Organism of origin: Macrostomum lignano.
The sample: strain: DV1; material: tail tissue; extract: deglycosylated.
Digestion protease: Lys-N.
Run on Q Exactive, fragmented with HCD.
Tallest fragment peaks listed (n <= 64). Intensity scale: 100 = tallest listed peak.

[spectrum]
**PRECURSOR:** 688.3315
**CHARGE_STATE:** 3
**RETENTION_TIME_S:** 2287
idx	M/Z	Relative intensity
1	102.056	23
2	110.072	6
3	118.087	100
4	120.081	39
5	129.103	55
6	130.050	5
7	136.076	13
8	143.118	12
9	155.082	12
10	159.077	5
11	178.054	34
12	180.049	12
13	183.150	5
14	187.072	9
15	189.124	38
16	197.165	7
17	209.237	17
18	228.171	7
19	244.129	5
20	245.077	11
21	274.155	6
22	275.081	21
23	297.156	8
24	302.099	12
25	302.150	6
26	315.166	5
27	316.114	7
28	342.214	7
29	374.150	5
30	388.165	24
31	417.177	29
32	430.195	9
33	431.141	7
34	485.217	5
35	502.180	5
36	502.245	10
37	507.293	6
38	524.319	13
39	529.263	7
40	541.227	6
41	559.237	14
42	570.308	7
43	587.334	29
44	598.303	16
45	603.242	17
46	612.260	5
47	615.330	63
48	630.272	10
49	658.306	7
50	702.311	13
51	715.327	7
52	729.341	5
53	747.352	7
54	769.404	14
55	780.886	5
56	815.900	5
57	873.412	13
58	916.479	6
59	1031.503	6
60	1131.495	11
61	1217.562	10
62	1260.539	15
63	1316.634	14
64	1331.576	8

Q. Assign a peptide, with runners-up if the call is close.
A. {"KVNC(cam)IPGFDGEVKDADEAV": 0.99}

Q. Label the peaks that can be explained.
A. 102.056 imm E | 118.087 y1 | 120.081 imm F | 189.124 y2 | 228.171 b2 | 302.099 DGE internal | 302.150 PGF internal | 315.166 KDA internal | 316.114 ADE internal | 342.214 b3 | 374.150 VNC(cam) internal | 388.165 NC(cam)I internal | 417.177 PGFD internal | 430.195 KDAD internal | 431.141 DADE internal | 485.217 b4-NH3 | 502.245 b4 | 587.334 a5 | 598.303 b5-NH3 | 603.242 PGFDGE internal | 615.330 b5 | 729.341 y7-H2O | 747.352 y7 | 769.404 b7 | 815.900 b15^2+ | 873.412 b16^2+ | 916.479 b8 | 1031.503 b9 | 1217.562 b11 | 1316.634 b12